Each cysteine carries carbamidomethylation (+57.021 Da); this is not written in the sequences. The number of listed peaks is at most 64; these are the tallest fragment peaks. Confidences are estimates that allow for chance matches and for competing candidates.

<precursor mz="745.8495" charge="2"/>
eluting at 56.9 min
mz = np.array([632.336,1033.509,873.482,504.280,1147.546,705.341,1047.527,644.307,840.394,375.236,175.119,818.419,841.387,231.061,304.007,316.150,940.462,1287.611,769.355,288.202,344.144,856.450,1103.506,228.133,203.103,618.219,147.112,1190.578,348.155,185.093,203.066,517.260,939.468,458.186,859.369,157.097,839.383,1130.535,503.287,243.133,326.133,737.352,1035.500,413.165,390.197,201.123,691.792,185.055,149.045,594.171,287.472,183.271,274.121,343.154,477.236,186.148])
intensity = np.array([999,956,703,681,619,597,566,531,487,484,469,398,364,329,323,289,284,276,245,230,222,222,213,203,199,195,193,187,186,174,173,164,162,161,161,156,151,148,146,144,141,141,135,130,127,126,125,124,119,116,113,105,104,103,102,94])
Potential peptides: {"DDLNCQLQESLR": "99%"}
Mods: only the fixed ones
Formula: C59H99N19O24S
Error: +0.9 ppm
Matched intensity: 50%
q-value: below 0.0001
Matched peaks: y1 (175.119); internal-SL (201.123); a2 (203.066); internal-LN (228.133); b2 (231.061); y2 (288.202); a3 (316.150); b3-H2O (326.133); b3 (344.144); y3 (375.236); b4 (458.186); y4 (504.280); y8(2+) (517.260); b5 (618.219); y5 (632.336); y7-NH3 (856.450); b7 (859.369); y7 (873.482); y8 (1033.509); y9-NH3 (1130.535); y9 (1147.546)

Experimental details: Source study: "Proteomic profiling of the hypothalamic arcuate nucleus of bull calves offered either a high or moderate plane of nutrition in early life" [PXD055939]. The sample under study is from Bos taurus. Digestion enzyme: trypsin. Mass spectrometer: Q Exactive HF. Fragmentation method: HCD.